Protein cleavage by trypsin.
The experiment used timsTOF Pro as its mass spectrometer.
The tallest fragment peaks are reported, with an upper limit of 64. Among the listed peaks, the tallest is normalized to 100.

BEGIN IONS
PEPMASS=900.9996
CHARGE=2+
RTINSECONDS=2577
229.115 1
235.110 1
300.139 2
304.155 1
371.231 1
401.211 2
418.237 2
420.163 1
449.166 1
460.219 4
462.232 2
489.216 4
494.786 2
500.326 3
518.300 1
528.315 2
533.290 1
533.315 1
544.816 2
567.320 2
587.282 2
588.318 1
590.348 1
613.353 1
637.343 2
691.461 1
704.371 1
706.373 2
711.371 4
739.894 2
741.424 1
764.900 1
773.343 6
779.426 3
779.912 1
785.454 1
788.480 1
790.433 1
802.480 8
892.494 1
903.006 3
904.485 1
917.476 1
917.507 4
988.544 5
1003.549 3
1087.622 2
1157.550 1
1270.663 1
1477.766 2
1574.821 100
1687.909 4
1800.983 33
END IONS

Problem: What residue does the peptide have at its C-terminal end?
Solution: R (arginine).

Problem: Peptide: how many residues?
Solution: It has 17 residues.

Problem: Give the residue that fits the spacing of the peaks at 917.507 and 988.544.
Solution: The match is alanine (A): gap 71.037, residue mass 71.037.

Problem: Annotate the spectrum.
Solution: y3 +KDR 418.237, y7 802.480, y8 +D 917.507, y9 +A 988.544, y10 +V 1087.622, y12++ +GE 637.343, y14 +GF 1477.766, y15 +P 1574.821, y16 +L 1687.909, b5 528.315, b13 1270.663, y3-NH3 401.211, y7-NH3 785.454, a5 500.326, precursor 1800.983, int. PGFGEV 587.282

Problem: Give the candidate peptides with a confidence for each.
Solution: LLPGFGEVADLTGLKDR
Confidence in the match: 0.99
Further peaks fit a co-eluting peptide: DFEGFTVVVTGGSTGLGR [z=2] - b4 449.166, y8 704.371, y10 904.485, y11 1003.549